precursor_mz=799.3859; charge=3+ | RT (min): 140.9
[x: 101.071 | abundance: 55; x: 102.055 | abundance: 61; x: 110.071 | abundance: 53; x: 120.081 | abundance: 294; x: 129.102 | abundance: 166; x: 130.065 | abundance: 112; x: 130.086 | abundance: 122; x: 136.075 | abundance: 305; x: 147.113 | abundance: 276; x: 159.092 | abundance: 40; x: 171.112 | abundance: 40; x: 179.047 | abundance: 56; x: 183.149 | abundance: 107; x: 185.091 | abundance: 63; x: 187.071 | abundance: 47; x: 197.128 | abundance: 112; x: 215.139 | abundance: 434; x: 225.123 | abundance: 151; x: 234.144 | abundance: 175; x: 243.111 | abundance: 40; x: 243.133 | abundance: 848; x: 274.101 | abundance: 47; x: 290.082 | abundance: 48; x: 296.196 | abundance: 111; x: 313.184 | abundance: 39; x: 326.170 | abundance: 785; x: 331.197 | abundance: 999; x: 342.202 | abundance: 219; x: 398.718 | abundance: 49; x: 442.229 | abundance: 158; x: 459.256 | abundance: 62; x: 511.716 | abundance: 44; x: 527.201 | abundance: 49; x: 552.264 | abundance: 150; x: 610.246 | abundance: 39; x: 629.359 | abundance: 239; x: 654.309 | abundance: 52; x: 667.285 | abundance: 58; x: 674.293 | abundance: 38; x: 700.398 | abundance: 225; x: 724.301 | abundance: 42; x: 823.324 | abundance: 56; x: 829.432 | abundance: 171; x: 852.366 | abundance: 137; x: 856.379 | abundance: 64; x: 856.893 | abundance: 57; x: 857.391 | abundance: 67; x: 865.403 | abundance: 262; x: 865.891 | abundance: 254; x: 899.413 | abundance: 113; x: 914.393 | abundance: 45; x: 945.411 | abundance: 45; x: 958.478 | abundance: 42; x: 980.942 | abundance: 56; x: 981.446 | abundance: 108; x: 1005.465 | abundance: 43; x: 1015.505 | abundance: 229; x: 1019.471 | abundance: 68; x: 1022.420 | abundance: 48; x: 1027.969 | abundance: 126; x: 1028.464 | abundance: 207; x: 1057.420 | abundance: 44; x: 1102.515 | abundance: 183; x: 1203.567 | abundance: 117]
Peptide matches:
#1 ELVPLDPEN[Deamidated]GQTSGEEAGLQPSK (85%)
#2 ELVPLDPENGQ[Deamidated]TSGEEAGLQPSK (10%)
Modifications: deamidation on N9
Precursor mass error: -1.3 ppm
Explained intensity: 73%
Source protein: Ribosomal protein S6 kinase alpha-1 (RPS6KA1, Q15418)
Location: 14-36
Taxon: Homo sapiens
Observed mass: 2395.136 Da
Ion assignments (first sequence):
101.07 immonium Q
102.06 a1
129.10 y1-H2O
130.09 y1-NH3
147.11 y1
171.11 internal GL
185.09 internal PS
187.07 internal GE
197.13 internal VP
215.14 a2
225.12 b2-H2O
234.14 y2
243.13 b2
274.10 internal SGE
313.18 y3-H2O
326.17 internal PLD
331.20 y3
342.20 b3
442.23 y4-NH3
459.26 y4
552.26 internal PLDPE
629.36 y6
700.40 y7
829.43 y8
856.38 y17-H2O++
856.89 y17-NH3++
857.39 y17-NH3++ M+1
865.40 y17++
914.39 y18-NH3++
958.48 y9
1015.51 y10
1019.47 y20-NH3++
1027.97 y20++
1028.46 y20++ M+1
1203.57 y12

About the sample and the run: This one is from Homo sapiens. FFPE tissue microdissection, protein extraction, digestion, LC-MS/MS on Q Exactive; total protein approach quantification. The sample: material: colorectal tissue, microdissected cells (FFPE); clinical group: normal mucosa. Fragmentation type: HCD.